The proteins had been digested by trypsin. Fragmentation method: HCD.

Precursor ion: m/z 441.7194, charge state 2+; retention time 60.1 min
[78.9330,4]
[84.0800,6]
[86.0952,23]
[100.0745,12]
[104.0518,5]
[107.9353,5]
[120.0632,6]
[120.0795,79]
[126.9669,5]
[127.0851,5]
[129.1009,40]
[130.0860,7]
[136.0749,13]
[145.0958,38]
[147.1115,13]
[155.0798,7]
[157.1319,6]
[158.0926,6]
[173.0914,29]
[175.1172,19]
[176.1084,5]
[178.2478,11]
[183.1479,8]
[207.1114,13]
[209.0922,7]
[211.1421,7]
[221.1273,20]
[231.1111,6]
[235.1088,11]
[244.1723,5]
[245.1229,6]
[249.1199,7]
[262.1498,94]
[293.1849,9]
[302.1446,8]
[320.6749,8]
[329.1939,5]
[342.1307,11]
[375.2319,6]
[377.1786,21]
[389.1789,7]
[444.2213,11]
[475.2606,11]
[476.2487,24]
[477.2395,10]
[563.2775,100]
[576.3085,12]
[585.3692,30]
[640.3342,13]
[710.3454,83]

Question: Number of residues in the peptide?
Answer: A total of 8 residues.

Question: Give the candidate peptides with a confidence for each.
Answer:
#1 ATFSVDSR - high, 99%

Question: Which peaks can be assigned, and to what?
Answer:
imm(F): 120.0795
a2: 145.0958
b2-H2O: 155.0798
y1-NH3: 158.0926
b2: 173.0914
y1: 175.1172
internal-FS-CO: 207.1114
internal-FS: 235.1088
y2-NH3: 245.1229
y2: 262.1498
b3-H2O: 302.1446
y3: 377.1786
b4-H2O: 389.1789
y4: 476.2487
y5: 563.2775
y6: 710.3454

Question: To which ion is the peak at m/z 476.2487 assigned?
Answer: m/z 476.2487: y4, the last 4 residues (VDSR), charge 1+.

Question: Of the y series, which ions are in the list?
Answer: y1, y2, y3, y4, y5 and y6.